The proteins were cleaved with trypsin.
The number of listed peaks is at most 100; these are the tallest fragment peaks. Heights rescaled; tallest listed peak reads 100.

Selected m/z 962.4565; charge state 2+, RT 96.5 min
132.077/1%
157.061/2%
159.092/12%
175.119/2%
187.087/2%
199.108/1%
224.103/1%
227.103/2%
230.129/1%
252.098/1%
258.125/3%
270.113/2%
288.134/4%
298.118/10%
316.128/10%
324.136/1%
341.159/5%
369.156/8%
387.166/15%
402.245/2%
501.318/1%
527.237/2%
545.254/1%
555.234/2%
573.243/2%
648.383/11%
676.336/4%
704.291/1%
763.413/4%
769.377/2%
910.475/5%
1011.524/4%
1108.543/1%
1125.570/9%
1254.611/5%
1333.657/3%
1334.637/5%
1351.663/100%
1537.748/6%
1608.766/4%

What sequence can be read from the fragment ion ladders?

With a charge of 2+, the precursor at m/z 962.4565 amounts to 1922.898 Da as a neutral molecule.

y series, read from the C-terminus, beginning at water plus a proton (19.018):
y1 175.119: +156.101 = R
y3 402.245: +227.126 = perhaps A + R, or L/I + N, or Q + V (order unknown)
y4 501.318: +99.073 = V
y5 648.383: +147.065 = F
y6 763.413: +115.030 = D
y7 910.475: +147.062 = F
y8 1011.524: +101.049 = T
y9 1125.570: +114.046 = N
y10 1254.611: +129.041 = E
y11 1351.663: +97.052 = P
y12 1537.748: +186.085 = W
y13 1608.766: +71.018 = A
From: last y ion; to: whole peptide (MH+); difference: 315.14 = perhaps E + W (order unknown)

Stepping through the b ions from the N-terminus, beginning from a proton (1.007):
b2 316.128: +315.121 = perhaps E + W (order unknown)
b3 387.166: +71.038 = A
b4 573.243: +186.077 = W

Reading, N- to C-terminus: [315.121 Da]AWPENTFDFV[227.126 Da]R (unresolved stretches are given as masses).

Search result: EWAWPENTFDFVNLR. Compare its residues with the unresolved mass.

315.121 Da is EW, whose residues add up to 315.122.
227.126 Da is NL, whose residues add up to 227.127.
Its calculated mass is 1922.895 Da, and the precursor gives 1922.898.

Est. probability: 0.99
Assignments: Imm-W 159.092, y1 175.119, internal PE-CO 199.108, internal PE 227.103, internal WA-CO 230.129, internal WA 258.125, a2 288.134, b2-H2O 298.118, b2 316.128, b3-H2O 369.156, b3 387.166, y3 402.245, y4 501.318, a4 545.254, b4-H2O 555.234, b4 573.243, y5 648.383, y11 2+ 676.336, internal PENTFD 704.291, y6 763.413, y12 2+ 769.377, y7 910.475, y8 1011.524, y9-NH3 1108.543, y9 1125.570, y10 1254.611, y11-H2O 1333.657, y11-NH3 1334.637, y11 1351.663, y12 1537.748, y13 1608.766